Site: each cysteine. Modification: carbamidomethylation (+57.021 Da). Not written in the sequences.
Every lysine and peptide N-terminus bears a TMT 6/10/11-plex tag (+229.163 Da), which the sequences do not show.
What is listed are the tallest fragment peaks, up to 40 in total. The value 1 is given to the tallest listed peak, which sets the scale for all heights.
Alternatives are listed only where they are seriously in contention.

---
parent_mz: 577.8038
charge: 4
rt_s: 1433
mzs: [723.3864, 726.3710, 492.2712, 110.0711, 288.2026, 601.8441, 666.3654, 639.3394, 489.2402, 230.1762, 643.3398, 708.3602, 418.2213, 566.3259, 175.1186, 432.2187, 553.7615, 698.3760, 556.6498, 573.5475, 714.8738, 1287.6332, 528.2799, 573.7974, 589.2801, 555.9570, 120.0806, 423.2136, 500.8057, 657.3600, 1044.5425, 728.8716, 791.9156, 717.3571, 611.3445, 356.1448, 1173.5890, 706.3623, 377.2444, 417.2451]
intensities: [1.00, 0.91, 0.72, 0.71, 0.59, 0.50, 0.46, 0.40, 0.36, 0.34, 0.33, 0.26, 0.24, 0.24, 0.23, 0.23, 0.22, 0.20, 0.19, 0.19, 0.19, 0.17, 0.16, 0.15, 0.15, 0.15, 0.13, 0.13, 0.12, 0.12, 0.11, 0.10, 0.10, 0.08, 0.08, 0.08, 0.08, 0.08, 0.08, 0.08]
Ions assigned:
ion	m/z
y1	175.1186
y2	288.2026
y3	417.2451
y5	643.3398
y6²⁺	500.8057
y7²⁺	566.3259
y8²⁺	601.8441
y9²⁺	666.3654
y10²⁺	723.3864
y11²⁺	791.9156
y11³⁺	528.2799
y12⁴⁺	418.2213
b1	377.2444
b2	492.2712
b3	639.3394
b4	726.3710
b5²⁺	432.2187
b6²⁺	489.2402
b7²⁺	553.7615
b8²⁺	589.2801
b10³⁺	555.9570
y9-H2O²⁺	657.3600
y10-NH3²⁺	714.8738
b4-H2O	708.3602
b5-H2O²⁺	423.2136
a3	611.3445
a4	698.3760
precursor-NH3⁴⁺	573.5475
internal-PEE	356.1448
H immonium	110.0711
F immonium	120.0806
precursor-NH3⁴⁺ iso1	573.7974
Top candidate: FDFSHNEAMKPEEIR
Match probability: 99%
Not ruled out: none in contention
PTMs: only the fixed ones
Chemical formula: C97[13C]8H160N24[15N]2O30S
Theoretical neutral mass: 2307.1723 Da
Share of listed intensity explained: 89%
Backbone bonds with an ion: 13 of 14
Source protein: Alanine--tRNA ligase (alaS, Q8X3W8)
Residues: 596-610
Residues whose order the peaks leave open: P11-E12

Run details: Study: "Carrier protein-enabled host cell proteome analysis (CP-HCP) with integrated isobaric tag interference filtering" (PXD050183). The material is from Escherichia coli. Sample conditions: strain: DH5-alpha; material: cell lysate digest; medium: LB broth. Enzyme: trypsin. MS2 spectra: HCD, acquired on Orbitrap Fusion.